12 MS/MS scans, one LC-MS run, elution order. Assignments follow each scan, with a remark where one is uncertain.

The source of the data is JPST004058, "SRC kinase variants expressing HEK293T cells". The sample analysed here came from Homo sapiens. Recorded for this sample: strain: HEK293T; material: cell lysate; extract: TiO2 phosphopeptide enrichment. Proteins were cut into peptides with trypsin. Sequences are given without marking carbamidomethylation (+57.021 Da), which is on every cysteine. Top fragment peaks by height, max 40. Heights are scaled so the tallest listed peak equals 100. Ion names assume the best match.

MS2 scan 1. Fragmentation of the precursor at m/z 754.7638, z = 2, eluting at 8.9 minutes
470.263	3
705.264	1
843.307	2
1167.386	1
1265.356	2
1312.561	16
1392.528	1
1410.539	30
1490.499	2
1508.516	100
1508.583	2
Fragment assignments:
- 470.26: y4
- 705.26: b6
- 1265.36: b10
- 1167.39: b10-H3PO4
- 1508.52: parent
Sequence: GRSECDS(ph)S(ph)PEPK [very likely, 85%] or none of these [long shot, 15%]
Modifications: phosphorylation on S7 and phosphorylation on S8 | Chemical formula: C52H87N17O29P2S | Monoisotopic mass: 1507.5052 Da | Bonds covered: 3 of 11 | Protein: Serine/arginine repetitive matrix protein 2 (SRRM2, Q9UQ35)

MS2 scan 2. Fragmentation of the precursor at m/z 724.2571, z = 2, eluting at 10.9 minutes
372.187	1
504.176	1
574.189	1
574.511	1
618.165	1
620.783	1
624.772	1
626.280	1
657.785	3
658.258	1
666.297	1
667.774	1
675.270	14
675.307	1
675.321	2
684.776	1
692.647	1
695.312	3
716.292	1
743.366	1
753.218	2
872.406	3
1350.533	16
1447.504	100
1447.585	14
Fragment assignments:
- 695.31: y5
- 675.27: parent-H3PO4 2+
- 1447.50: parent
Sequence: RAS(ph)Y(ph)DYNQDR [toss-up, 45%] or RASY(ph)DY(ph)NQDR [long shot, 10%] or none of these [toss-up, 45%]
Positional isomers that this scan does not fully resolve.

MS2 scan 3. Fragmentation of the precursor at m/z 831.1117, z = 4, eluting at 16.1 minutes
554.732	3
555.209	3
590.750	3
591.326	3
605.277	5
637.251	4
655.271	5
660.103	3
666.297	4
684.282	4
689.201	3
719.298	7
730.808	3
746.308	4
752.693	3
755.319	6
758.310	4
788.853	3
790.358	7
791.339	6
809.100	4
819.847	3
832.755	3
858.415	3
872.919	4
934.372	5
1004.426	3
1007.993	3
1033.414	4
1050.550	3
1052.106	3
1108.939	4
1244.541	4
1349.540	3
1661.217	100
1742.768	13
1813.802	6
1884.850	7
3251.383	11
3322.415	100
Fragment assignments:
- 1742.77: y16
- 1813.80: y17
- 605.28: y17 3+
- 1884.85: y18
- 1004.43: y29 3+
- 554.73: b12 2+
- 719.30: b15 2+
- 791.34: y14-NH3 2+
- 858.42: y17-H3PO4 2+
- 746.31: b16-NH3 2+
- 1661.22: parent 2+
Sequence: APAASEGNHTDGAEEAAGSCAQAPSHS(ph)PPNKPK [toss-up, 50%] or APAASEGNHTDGAEEAAGSCAQAPS(ph)HSPPNKPK [long shot, 5%] or none of these [toss-up, 45%]
Positional isomers that this scan does not fully resolve.

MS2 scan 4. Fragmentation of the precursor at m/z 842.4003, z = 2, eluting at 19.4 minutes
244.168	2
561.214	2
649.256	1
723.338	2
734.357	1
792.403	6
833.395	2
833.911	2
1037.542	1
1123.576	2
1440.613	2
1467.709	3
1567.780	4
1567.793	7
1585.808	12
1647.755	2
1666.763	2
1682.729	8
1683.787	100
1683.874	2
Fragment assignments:
- 244.17: y2
- 723.34: y6
- 1123.58: y10
- 1467.71: y13
- 734.36: y13 2+
- 561.21: b5
- 1440.61: b13
- 833.40: parent-H2O 2+
- 1683.79: parent
Sequence: SESQESLVTS(ph)PSKPK [likely, 70%] or SESQESLVTSPS(ph)KPK [long shot, 15%]
Positional isomers that this scan does not fully resolve.
Protein: Putative Polycomb group protein ASXL2 (ASXL2, Q76L83)

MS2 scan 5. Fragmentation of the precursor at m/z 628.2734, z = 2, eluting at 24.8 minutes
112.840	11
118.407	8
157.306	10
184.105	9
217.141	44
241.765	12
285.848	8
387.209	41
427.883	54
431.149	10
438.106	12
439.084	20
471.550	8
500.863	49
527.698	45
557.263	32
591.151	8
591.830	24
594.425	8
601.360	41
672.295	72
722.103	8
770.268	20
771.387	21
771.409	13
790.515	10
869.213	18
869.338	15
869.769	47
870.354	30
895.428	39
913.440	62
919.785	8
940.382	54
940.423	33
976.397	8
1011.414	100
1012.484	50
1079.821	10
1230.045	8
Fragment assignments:
- 770.27: y6
- 869.34: y7
- 940.38: y8
- 1011.41: y9
- 387.21: b4
- 557.26: y5-H3PO4
- 672.30: y6-H3PO4
- 913.44: y9-H3PO4
- 217.14: a2
Sequence: MIAAVDTDS(ph)PR [likely, 80%] or MIAAVDT(ph)DSPR [long shot, 20%]
Positional isomers that this scan does not fully resolve.
Protein: Apoptosis regulator BAX (BAX, Q07812)

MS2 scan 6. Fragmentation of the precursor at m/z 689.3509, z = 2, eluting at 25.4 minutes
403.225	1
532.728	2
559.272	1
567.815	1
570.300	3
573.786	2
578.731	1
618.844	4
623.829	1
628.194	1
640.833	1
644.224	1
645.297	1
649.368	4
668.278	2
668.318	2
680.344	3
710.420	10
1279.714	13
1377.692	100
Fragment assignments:
- 403.23: y3
- 710.42: y6
- 668.28: b6
- 559.27: y9-NH3 2+
- 570.30: b6-H3PO4
- 680.34: parent-H2O 2+
- 1377.69: parent
Sequence: VSGRTS(ph)PPLLDR [toss-up, 40%] or VS(ph)GRTSPPLLDR [long shot, 10%] or none of these [toss-up, 50%]
Positional isomers that this scan does not fully resolve.

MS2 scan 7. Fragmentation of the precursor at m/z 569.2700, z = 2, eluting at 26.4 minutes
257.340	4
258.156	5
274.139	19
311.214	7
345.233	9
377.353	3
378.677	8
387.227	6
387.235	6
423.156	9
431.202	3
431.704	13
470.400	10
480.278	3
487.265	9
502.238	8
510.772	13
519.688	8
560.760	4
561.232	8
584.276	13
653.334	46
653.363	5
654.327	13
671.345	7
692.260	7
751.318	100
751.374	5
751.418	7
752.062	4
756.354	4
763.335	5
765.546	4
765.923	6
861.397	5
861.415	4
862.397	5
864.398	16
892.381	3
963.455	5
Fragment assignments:
- 487.27: y5
- 751.32: y7
- 864.40: y8
- 963.46: y9
- 274.14: b3
- 387.23: b4
- 653.33: y7-H3PO4
- 560.76: parent-NH3 2+
Sequence: SSVLPS(ph)PSAGR [very likely, 90%]
Modifications: phosphorylation on S6 | Chemical formula: C44H77N14O19P | Monoisotopic mass: 1136.5227 Da | Bonds covered: 4 of 10 | Protein: Isoform 3 of Nuclear pore complex protein Nup214 (NUP214, P35658-3)

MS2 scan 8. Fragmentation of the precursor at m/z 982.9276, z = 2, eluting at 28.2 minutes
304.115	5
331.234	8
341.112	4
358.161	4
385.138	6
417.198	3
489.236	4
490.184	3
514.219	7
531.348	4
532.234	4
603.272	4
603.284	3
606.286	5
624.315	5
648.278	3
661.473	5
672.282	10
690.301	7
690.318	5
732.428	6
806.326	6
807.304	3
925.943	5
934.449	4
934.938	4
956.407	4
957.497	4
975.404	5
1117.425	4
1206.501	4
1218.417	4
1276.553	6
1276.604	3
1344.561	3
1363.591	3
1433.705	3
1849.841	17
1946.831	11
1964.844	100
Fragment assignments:
- 331.23: y3
- 531.35: y5
- 732.43: y7
- 304.12: b3
- 417.20: b4
- 532.23: b5
- 603.27: b6
- 690.30: b7
- 1344.56: y13-H2O
- 514.22: b5-H2O
- 672.28: b7-H2O
- 1964.84: parent
- 358.16: internal-ELD
Sequence: SSELDASDS(ph)SSSSNLSLAK [long shot, 25%] or SSELDASDSS(ph)SSSNLSLAK [long shot, 20%] or SSELDASDSSS(ph)SSNLSLAK [long shot, 20%] or SSELDASDSSSS(ph)SNLSLAK [long shot, 20%] or none of these [long shot, 15%]
Positional isomers that this scan does not fully resolve.
Protein: MAP/microtubule affinity-regulating kinase 3 (MARK3, P27448)

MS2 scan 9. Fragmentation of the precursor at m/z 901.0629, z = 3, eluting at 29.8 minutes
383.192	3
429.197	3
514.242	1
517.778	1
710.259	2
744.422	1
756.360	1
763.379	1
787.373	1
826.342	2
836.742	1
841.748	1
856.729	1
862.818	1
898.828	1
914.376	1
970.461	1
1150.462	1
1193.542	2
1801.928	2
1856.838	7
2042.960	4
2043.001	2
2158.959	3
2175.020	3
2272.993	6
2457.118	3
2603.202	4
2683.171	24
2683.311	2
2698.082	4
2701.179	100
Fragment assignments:
- 517.78: y9 2+
- 1856.84: y17
- 2042.96: y19
- 2272.99: y21
- 1193.54: y22 2+
- 2457.12: y23
- 429.20: b4
- 1150.46: b22 2+
- 2175.02: y21-H3PO4
- 914.38: b9-H2O
- 2701.18: parent
Sequence: EDALDDSVSSSSVHAS(ph)PLASS(ph)PVRK [long shot, 35%] or EDALDDSVSSSSVHAS(ph)PLAS(ph)SPVRK [long shot, 10%] or EDALDDSVSSSS(ph)VHASPLASS(ph)PVRK [long shot, 10%] or EDALDDSVS(ph)SSSVHASPLASS(ph)PVRK [long shot, 10%] or none of these [long shot, 35%]
Positional isomers that this scan does not fully resolve.

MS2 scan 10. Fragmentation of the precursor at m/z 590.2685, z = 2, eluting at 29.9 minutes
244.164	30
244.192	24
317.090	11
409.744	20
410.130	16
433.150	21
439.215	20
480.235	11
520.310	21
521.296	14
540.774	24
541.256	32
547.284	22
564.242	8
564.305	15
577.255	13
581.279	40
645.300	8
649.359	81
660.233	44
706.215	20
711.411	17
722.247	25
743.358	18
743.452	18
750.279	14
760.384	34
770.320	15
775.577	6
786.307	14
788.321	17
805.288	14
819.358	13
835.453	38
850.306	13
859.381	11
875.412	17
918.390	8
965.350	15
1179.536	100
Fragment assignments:
- 244.16: y2
- 520.31: y4
- 649.36: y5
- 835.45: y7
- 660.23: b5
- 805.29: b6-H2O
- 317.09: a2
- 1179.54: parent
Sequence: T(ph)YSVEYLPK [toss-up, 50%] or TY(ph)SVEYLPK [toss-up, 45%]
Positional isomers that this scan does not fully resolve.
Protein: Filamin-B (FLNB, O75369)

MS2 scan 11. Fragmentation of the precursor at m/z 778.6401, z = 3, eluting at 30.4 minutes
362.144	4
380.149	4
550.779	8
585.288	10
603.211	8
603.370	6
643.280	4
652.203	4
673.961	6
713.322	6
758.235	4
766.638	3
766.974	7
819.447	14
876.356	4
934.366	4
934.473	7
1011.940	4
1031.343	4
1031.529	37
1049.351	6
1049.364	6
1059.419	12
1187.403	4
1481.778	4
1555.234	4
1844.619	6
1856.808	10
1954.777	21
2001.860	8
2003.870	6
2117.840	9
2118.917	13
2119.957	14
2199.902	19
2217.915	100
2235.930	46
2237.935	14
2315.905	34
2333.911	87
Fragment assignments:
- 603.37: y5
- 819.45: y7
- 934.47: y8
- 1031.53: y9
- 643.28: y11 2+
- 934.37: y16 2+
- 1954.78: y17
- 2117.84: y18
- 1059.42: y18 2+
- 380.15: b3
- 1049.35: b9
- 652.20: b11 2+
- 758.24: b13 2+
- 1844.62: b16
- 550.78: y10-H3PO4 2+
- 1856.81: y17-H3PO4
- 1031.34: b9-H2O
- 603.21: b11-H3PO4 2+
- 2333.91: parent
Sequence: DTYSDRS(ph)GSSS(ph)PDSEITELK [toss-up, 50%] or DTY(ph)SDRSGSSS(ph)PDSEITELK [long shot, 20%] or DTYS(ph)DRSGSSS(ph)PDSEITELK [long shot, 10%] or DTYSDRSGS(ph)SS(ph)PDSEITELK [long shot, 10%]
Positional isomers that this scan does not fully resolve.
Protein: CTP synthase 1 (CTPS1, P17812)

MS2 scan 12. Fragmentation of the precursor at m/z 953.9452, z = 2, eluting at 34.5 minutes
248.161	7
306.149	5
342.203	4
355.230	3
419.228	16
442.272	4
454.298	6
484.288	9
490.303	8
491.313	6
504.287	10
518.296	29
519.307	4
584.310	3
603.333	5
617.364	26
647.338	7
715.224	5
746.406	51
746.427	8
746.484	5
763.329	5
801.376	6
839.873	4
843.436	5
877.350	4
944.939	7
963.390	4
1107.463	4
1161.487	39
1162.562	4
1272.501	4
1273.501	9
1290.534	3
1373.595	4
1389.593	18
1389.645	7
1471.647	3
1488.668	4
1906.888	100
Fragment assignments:
- 248.16: y2
- 963.39: y8
- 1161.49: y10
- 1290.53: y11
- 1389.59: y12
- 1488.67: y13
- 801.38: y14 2+
- 306.15: b3
- 419.23: b4
- 518.30: b5
- 617.36: b6
- 746.41: b7
- 1272.50: y11-H2O
- 1273.50: y11-NH3
- 1471.65: y13-NH3
- 490.30: a5
- 944.94: parent-H2O 2+
- 1906.89: parent
Sequence: YAALVVEPTSDGNY(ph)VTK [very likely, 90%]
Modifications: phosphorylation on Y14 | Chemical formula: C82H128N19O31P | Monoisotopic mass: 1905.8761 Da | Bonds covered: 7 of 16 | Protein: DNA polymerase alpha catalytic subunit (POLA1, P09884)